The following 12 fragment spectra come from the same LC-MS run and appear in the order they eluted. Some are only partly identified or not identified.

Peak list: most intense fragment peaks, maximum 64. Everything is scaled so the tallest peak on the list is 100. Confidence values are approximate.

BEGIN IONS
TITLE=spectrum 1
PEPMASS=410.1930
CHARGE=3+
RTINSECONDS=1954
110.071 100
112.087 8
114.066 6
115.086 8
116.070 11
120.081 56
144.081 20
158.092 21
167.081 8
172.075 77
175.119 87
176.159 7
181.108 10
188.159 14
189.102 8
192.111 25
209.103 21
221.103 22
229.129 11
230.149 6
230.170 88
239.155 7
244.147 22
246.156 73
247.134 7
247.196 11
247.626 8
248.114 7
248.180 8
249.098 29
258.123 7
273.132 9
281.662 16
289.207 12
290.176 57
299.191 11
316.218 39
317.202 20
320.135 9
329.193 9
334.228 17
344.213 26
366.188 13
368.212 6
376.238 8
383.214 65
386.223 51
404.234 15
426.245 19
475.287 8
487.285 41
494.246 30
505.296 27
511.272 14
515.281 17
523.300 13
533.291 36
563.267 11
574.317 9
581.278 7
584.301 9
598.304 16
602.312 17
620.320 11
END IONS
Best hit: (+229.16)-SS(+79.97)FSQHAR (0.90); or (+229.16)-S(+79.97)SFSQHAR (0.05)
The peaks do not settle the modification site.
Identified fragments, taking the likeliest candidate: y1 = 175.12 | y2 = 246.16 | y3 = 383.21 | y3(2+) = 192.11 | y4 = 511.27 | y5 = 598.30 | b1 = 317.20 | y1-NH3 = 158.09 | y2-NH3 = 229.13 | y3-NH3 = 366.19 | y4-NH3 = 494.25 | y4-NH3(2+) = 247.63 | y5-NH3 = 581.28 | b2-H3PO4 = 386.22 | b3-H3PO4 = 533.29 | b4-H3PO4 = 620.32 | a1 = 289.21 | int. HA-CO = 181.11 | int. HA = 209.10 | immonium H = 110.07 | immonium R-NH3 = 112.09 | immonium F = 120.08 | intact tag = 230.17

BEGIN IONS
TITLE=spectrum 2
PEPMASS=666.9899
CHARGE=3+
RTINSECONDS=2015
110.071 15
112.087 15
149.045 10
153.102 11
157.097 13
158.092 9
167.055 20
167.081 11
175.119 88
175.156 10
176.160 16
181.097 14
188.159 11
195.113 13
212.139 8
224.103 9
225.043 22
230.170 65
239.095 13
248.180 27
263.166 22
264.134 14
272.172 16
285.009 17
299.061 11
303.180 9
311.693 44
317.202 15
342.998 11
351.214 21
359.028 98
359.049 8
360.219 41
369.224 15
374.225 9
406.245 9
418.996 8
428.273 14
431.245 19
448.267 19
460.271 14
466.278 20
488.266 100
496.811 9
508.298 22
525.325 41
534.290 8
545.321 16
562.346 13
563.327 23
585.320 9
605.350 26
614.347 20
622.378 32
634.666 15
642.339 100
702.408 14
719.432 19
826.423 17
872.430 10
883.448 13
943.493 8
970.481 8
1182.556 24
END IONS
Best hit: (+229.16)-SGGGPGPSGSET(+79.97)PPPPRR (0.98)
Identified fragments: y1 = 175.12 | y3 = 428.27 | y4 = 525.33 | y4(2+) = 263.17 | y5 = 622.38 | y5(2+) = 311.69 | y6 = 719.43 | y6(2+) = 360.22 | b1 = 317.20 | b2 = 374.23 | b3 = 431.25 | b4 = 488.27 | b5 = 585.32 | b6 = 642.34 | b8 = 826.42 | b9 = 883.45 | b10 = 970.48 | y1-NH3 = 158.09 | y4-NH3 = 508.30 | y5-NH3 = 605.35 | y5-NH3(2+) = 303.18 | y6-NH3 = 702.41 | b12-H3PO4 = 1182.56 | a4 = 460.27 | a6 = 614.35 | int. PP = 195.11 | int. PPR = 351.21 | int. PPPR = 448.27 | int. PPPPR = 545.32 | immonium R-NH3 = 112.09 | intact tag = 230.17

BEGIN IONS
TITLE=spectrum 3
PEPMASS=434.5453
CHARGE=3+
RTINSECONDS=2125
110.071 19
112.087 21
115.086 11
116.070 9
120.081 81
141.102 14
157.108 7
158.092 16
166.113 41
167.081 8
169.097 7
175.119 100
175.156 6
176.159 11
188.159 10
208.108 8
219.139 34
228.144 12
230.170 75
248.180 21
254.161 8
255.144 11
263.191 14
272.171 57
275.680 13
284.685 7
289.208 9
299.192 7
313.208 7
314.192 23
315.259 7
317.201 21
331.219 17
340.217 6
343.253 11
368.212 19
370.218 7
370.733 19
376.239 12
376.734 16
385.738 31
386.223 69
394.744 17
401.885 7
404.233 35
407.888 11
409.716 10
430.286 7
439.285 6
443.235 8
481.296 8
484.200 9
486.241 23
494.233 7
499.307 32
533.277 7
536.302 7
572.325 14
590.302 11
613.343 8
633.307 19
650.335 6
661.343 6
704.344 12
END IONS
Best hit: (+229.16)-SS(+79.97)PAFGDRR (0.95)
Identified fragments: y1 = 175.12 | y2 = 331.22 | y2(2+) = 166.11 | y5 = 650.34 | y7(2+) = 409.72 | b1 = 317.20 | b2 = 484.20 | y1-H2O = 157.11 | y1-NH3 = 158.09 | y2-H2O = 313.21 | y2-NH3 = 314.19 | y4-NH3 = 486.24 | y5-NH3 = 633.31 | y6-NH3 = 704.34 | b2-H3PO4 = 386.22 | a1 = 289.21 | parent-H3PO4(3+) = 401.89 | immonium R-NH3 = 112.09 | immonium F = 120.08 | intact tag = 230.17

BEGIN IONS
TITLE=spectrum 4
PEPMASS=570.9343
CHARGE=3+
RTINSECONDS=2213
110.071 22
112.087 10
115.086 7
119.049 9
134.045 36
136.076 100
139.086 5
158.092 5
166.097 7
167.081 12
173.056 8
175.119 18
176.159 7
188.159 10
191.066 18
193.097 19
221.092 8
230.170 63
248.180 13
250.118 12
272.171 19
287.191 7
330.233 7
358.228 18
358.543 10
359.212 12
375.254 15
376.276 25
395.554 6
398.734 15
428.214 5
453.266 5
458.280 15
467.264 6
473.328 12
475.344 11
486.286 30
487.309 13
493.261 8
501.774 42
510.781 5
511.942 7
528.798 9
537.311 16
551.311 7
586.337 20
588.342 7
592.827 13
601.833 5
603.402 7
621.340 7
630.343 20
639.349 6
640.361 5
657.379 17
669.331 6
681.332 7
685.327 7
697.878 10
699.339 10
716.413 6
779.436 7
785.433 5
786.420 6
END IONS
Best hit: (+229.16)-EVQAEQPSSSS(+79.97)PR (0.40); or (+229.16)-EVQAEQPSS(+79.97)SSPR (0.15); or (+229.16)-EVQAEQPS(+79.97)SSSPR (0.15); or (+229.16)-EVQAEQPSSS(+79.97)SPR (0.15)
The peaks do not settle the modification site.
Identified fragments, taking the likeliest candidate: y1 = 175.12 | y2 = 272.17 | b1 = 359.21 | b2 = 458.28 | b3 = 586.34 | b4 = 657.38 | b5 = 786.42 | y1-NH3 = 158.09 | y7-H3PO4 = 699.34 | immonium R-NH3 = 112.09 | intact tag = 230.17

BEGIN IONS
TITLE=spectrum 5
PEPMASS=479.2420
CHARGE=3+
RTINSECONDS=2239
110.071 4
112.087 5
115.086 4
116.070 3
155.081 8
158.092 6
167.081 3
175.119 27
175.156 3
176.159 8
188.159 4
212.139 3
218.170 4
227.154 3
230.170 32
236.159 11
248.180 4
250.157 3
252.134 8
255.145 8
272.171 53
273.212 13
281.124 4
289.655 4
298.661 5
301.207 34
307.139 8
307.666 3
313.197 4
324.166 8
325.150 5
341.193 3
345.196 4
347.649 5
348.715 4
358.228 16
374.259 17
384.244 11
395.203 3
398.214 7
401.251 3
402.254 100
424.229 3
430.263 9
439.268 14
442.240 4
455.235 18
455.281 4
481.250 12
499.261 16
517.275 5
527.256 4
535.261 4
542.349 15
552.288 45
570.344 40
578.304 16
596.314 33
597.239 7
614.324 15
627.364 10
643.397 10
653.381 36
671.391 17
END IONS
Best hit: (+229.16)-ATPATAPGTS(+79.97)PR (0.95)
Identified fragments: y1 = 175.12 | y2 = 272.17 | y5 = 597.24 | y6(2+) = 347.65 | b1 = 301.21 | b2 = 402.25 | b4 = 570.34 | b5 = 671.39 | y1-NH3 = 158.09 | y2-NH3 = 255.15 | y3-H3PO4 = 341.19 | y4-H3PO4 = 442.24 | y5-H3PO4 = 499.26 | y6-H3PO4 = 596.31 | y6-H3PO4(2+) = 298.66 | b2-H2O = 384.24 | b5-H2O = 653.38 | a1 = 273.21 | a2 = 374.26 | a4 = 542.35 | a5 = 643.40 | int. PG = 155.08 | immonium R-NH3 = 112.09 | intact tag = 230.17

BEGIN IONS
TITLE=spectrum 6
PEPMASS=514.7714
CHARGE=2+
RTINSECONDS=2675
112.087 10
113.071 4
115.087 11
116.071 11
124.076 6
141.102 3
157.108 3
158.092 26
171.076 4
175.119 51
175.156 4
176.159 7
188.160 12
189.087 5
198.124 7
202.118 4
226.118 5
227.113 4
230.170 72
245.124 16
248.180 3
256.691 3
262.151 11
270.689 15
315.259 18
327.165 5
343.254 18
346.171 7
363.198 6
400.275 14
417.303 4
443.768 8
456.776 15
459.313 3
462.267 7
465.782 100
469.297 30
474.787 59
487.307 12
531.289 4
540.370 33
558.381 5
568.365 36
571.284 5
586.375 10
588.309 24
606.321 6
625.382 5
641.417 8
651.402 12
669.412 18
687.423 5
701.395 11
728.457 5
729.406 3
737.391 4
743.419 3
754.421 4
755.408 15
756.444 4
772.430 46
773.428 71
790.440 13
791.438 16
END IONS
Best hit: (+229.16)-IGS(+79.97)VTSR (0.99)
Identified fragments: y1 = 175.12 | y2 = 262.15 | y3 = 363.20 | y4 = 462.27 | b1 = 343.25 | b2 = 400.28 | y1-H2O = 157.11 | y1-NH3 = 158.09 | y2-NH3 = 245.12 | y3-NH3 = 346.17 | y5-H3PO4 = 531.29 | y6-H3PO4 = 588.31 | b3-H3PO4 = 469.30 | b4-H3PO4 = 568.37 | b5-H3PO4 = 669.41 | b6-H3PO4 = 756.44 | a1 = 315.26 | parent-H3PO4(2+) = 465.78 | int. TS-H2O = 171.08 | int. TS = 189.09 | immonium R-NH3 = 112.09 | intact tag = 230.17

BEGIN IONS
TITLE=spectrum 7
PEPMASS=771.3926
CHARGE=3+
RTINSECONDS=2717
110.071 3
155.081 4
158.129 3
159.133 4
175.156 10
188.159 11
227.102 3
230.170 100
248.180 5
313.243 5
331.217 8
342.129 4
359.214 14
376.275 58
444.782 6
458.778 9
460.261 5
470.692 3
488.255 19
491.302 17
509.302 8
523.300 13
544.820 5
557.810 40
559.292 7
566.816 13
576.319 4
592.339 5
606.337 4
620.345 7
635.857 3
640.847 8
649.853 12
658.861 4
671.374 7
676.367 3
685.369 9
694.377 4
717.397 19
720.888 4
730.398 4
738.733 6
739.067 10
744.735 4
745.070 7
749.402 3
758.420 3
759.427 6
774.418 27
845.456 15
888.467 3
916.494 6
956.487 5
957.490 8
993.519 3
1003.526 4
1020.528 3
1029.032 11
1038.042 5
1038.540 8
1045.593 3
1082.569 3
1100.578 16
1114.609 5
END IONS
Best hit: (+229.16)-EEAK(+229.16)ES(+79.97)PSAAGPEDK(+229.16) (0.99)
Identified fragments: y1 = 376.28 | y2 = 491.30 | y3 = 620.35 | y4 = 717.40 | y5 = 774.42 | y6 = 845.46 | y7 = 916.49 | y8 = 1003.53 | y9 = 1100.58 | b1 = 359.21 | b2 = 488.26 | b3 = 559.29 | b4(2+) = 458.78 | b5 = 1045.59 | b5(2+) = 523.30 | y9-H2O = 1082.57 | b6-H3PO4 = 1114.61 | b6-H3PO4(2+) = 557.81 | b7-H3PO4(2+) = 606.34 | b8-H3PO4(2+) = 649.85 | b9-H3PO4(2+) = 685.37 | b10-H3PO4(2+) = 720.89 | b11-H3PO4(2+) = 749.40 | a1 = 331.22 | a2 = 460.26 | parent-H3PO4(3+) = 738.73 | int. GP = 155.08 | int. PE = 227.10 | int. PED = 342.13 | intact tag = 230.17 | parent-H3PO4(3+) M+1 = 739.07

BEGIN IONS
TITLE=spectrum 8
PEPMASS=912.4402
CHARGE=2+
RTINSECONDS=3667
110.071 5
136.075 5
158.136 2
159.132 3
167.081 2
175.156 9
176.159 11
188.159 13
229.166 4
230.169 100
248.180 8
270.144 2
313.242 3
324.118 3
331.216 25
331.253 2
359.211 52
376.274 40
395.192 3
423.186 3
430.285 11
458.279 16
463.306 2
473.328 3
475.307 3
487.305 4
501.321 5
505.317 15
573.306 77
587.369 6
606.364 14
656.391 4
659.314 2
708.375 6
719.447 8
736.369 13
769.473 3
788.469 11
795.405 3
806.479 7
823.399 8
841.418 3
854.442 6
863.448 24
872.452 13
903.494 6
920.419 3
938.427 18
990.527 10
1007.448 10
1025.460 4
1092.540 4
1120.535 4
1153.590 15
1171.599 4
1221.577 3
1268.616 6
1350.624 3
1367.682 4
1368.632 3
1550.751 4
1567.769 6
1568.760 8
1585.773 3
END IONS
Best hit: (+229.16)-EVDYSDS(+79.97)LTEK(+229.16) (0.99)
Identified fragments: y1 = 376.27 | y2 = 505.32 | y3 = 606.36 | y4 = 719.45 | b1 = 359.21 | b2 = 458.28 | b3 = 573.31 | b4 = 736.37 | b5 = 823.40 | b6 = 938.43 | y2-H2O = 487.31 | y5-H3PO4 = 788.47 | y6-H3PO4 = 903.49 | y7-H3PO4 = 990.53 | y8-H3PO4 = 1153.59 | y9-H3PO4 = 1268.62 | y10-H3PO4 = 1367.68 | b6-H2O = 920.42 | b7-H3PO4 = 1007.45 | b8-H3PO4 = 1120.54 | b9-H3PO4 = 1221.58 | b10-H3PO4 = 1350.62 | a1 = 331.22 | a2 = 430.29 | a4 = 708.38 | a5 = 795.41 | parent-H3PO4(2+) = 863.45 | immonium Y = 136.08 | intact tag = 230.17

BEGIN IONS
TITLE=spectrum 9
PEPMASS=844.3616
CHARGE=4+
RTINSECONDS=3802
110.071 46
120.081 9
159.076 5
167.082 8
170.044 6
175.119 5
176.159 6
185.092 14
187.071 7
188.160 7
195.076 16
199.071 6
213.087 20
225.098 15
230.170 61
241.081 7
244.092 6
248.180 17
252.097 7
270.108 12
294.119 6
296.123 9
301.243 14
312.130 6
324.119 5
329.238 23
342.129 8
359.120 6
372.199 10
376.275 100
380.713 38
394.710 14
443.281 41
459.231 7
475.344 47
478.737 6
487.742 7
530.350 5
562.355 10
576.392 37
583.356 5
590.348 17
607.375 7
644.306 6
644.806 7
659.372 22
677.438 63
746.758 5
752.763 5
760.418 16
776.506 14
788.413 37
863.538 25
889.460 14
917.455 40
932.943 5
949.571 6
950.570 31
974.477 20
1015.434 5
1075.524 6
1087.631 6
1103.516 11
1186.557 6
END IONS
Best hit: (+229.16)-VNFS(+79.97)EEGET(+79.97)EEDDQDSSHSSVTTVK(+229.16) (0.40); or (+229.16)-VNFS(+79.97)EEGETEEDDQDS(+79.97)SHSSVTTVK(+229.16) (0.35); or (+229.16)-VNFS(+79.97)EEGETEEDDQDSS(+79.97)HSSVTTVK(+229.16) (0.20)
The peaks do not settle the modification site.
Identified fragments, taking the likeliest candidate: y1 = 376.28 | y2 = 475.34 | y3 = 576.39 | y4 = 677.44 | y5 = 776.51 | y6 = 863.54 | y7 = 950.57 | y8 = 1087.63 | b1 = 329.24 | b2 = 443.28 | b3 = 590.35 | b6 = 1015.43 | b4-H3PO4 = 659.37 | b5-H3PO4 = 788.41 | b6-H3PO4 = 917.46 | b7-H3PO4 = 974.48 | b8-H3PO4 = 1103.52 | a1 = 301.24 | a3 = 562.36 | int. EG-CO = 159.08 | int. EG = 187.07 | int. SH = 225.10 | int. DQ = 244.09 | int. SSH-H2O = 294.12 | int. SSH = 312.13 | int. DDQ = 359.12 | immonium H = 110.07 | immonium F = 120.08 | intact tag = 230.17

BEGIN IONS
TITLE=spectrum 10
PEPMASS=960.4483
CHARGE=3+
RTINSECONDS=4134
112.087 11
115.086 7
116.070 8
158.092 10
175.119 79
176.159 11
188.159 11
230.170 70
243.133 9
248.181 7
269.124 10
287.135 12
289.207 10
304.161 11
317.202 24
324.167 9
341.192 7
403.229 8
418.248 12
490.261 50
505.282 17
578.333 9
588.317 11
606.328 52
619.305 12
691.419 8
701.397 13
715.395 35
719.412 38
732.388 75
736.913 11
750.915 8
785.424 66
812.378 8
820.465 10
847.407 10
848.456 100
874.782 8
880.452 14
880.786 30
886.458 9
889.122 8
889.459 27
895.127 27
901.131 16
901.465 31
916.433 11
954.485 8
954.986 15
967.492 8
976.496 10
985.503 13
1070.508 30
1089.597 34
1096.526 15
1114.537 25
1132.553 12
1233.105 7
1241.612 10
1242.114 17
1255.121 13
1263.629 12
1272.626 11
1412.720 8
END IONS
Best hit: (+229.16)-STSTLEIQPSRAS(+79.97)PTS(+79.97)DIESVER (0.80); or (+229.16)-STSTLEIQPSRAS(+79.97)PT(+79.97)SDIESVER (0.20)
The peaks do not settle the modification site.
Identified fragments, taking the likeliest candidate: y1 = 175.12 | y2 = 304.16 | y3 = 403.23 | y4 = 490.26 | y5 = 619.31 | y6 = 732.39 | y7 = 847.41 | b1 = 317.20 | b2 = 418.25 | b3 = 505.28 | b4 = 606.33 | b5 = 719.41 | b6 = 848.46 | b8 = 1089.60 | b11(2+) = 715.40 | b12(2+) = 750.92 | y1-NH3 = 158.09 | y2-NH3 = 287.14 | y8-H3PO4 = 916.43 | y10-H3PO4 = 1114.54 | b4-H2O = 588.32 | b5-H2O = 701.40 | b13-H3PO4(2+) = 785.42 | a1 = 289.21 | a4 = 578.33 | a5 = 691.42 | a6 = 820.47 | int. LE = 243.13 | int. PSR = 341.19 | immonium R-NH3 = 112.09 | intact tag = 230.17

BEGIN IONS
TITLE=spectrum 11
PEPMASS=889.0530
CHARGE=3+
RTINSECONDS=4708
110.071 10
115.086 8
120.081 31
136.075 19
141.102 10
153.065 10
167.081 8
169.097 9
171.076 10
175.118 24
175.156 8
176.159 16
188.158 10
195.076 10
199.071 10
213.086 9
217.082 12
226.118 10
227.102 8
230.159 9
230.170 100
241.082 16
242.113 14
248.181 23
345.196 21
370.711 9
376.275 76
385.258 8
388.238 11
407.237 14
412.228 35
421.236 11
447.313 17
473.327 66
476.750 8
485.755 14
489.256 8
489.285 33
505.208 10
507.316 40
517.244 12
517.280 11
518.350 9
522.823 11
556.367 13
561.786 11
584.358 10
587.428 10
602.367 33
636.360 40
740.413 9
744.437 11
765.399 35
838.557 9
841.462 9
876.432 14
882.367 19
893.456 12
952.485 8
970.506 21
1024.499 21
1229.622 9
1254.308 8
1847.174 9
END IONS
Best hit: (+229.16)-SATLS(+79.97)S(+79.97)TESTASEMQEEMK(+229.16) (0.25); or (+229.16)-SATLS(+79.97)ST(+79.97)ESTASEMQEEMK(+229.16) (0.15); or (+229.16)-SATLS(+79.97)STES(+79.97)TASEMQEEMK(+229.16) (0.10); or (+229.16)-SATLSS(+79.97)TES(+79.97)TASEMQEEMK(+229.16) (0.10)
The peaks do not settle the modification site.
Identified fragments, taking the likeliest candidate: y1 = 376.28 | y2 = 507.32 | y3 = 636.36 | y4 = 765.40 | y5 = 893.46 | y6 = 1024.50 | b2 = 388.24 | b3 = 489.29 | b4 = 602.37 | y5-NH3 = 876.43 | b4-H2O = 584.36 | intact tag = 230.17

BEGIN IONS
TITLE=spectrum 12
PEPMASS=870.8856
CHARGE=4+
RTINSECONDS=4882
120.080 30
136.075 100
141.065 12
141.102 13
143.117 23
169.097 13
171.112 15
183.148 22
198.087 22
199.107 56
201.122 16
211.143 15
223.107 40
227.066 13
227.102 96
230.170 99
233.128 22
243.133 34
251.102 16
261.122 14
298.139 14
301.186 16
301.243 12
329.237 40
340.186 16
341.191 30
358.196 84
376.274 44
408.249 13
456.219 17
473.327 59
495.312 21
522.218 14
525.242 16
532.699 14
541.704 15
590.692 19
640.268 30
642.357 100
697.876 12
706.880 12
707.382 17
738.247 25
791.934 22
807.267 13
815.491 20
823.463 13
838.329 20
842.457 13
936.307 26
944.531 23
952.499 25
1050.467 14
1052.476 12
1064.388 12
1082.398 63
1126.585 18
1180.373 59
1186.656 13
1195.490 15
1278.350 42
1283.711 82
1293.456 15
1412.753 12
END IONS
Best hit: (+42.01)-AARDS(+79.97)DS(+79.97)EEDLVSYGTGLEPLEEGERPK(+229.16) (0.99)
Identified fragments: y1 = 376.27 | y2 = 473.33 | y5 = 815.49 | y5(2+) = 408.25 | y6 = 944.53 | y8 = 1186.66 | y9 = 1283.71 | y9(2+) = 642.36 | y10 = 1412.75 | y10(2+) = 706.88 | y12(2+) = 791.93 | y13(2+) = 842.46 | y15(2+) = 952.50 | b3 = 341.19 | b4 = 456.22 | b6 = 738.25 | b10 = 1278.35 | y10-H2O(2+) = 697.88 | b5-H3PO4 = 525.24 | b6-H3PO4 = 640.27 | b7-H3PO4 = 807.27 | b8-H3PO4 = 936.31 | b10-H3PO4 = 1180.37 | b10-H3PO4(2+) = 590.69 | b11-H3PO4 = 1293.46 | int. GL-CO = 143.12 | int. GL = 171.11 | int. PL-CO = 183.15 | int. EP-CO = 199.11 | int. PL = 211.14 | int. SY-CO = 223.11 | int. EP = 227.10 | int. LE = 243.13 | int. SY = 251.10 | int. LEP = 340.19 | immonium Y = 136.08 | intact tag = 230.17 | y10(2+) M+1 = 707.38

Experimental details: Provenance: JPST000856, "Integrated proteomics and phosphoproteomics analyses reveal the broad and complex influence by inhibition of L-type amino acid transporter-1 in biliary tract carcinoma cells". Taxonomy: Homo sapiens. Sample details: strain: KKU-213; material: biliary tract cancer cells; extract: IMAC phosphopeptide enrichment. Digestion of the proteins employed trypsin. Note that the instrument was Q Exactive.